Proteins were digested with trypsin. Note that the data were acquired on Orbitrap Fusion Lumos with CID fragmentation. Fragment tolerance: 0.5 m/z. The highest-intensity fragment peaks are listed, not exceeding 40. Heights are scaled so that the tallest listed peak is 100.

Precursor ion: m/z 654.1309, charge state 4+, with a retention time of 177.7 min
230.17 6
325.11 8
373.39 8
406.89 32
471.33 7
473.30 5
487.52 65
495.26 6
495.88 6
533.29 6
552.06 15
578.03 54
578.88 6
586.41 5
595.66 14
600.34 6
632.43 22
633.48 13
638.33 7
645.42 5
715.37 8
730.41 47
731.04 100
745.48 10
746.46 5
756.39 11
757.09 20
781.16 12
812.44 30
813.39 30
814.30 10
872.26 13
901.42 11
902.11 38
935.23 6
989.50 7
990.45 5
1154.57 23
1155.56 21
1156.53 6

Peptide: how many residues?
A total of 20 residues.

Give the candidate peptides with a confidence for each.
[+229.1629]-FGVVLDEIK[+229.1629]PSSAPELQAVR - 99%

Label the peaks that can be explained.
y(4) (473.30), y(5) (586.41), y(6) (715.37), y(7) (812.44), y(7)^2 (406.89), y(11) (1154.57), y(11)^2 (578.03), y(12)^2 (756.39), y(15)^2 (935.23), b(3) (533.29), b(4) (632.43), b(5) (745.48), b(7) (989.50), b(7)^2 (495.26), b(8)^2 (552.06), b(9)^2 (730.41), b(13)^2 (901.42), b(5) iso1 (746.46), b(7) iso1 (990.45), y(11) iso1 (1155.56)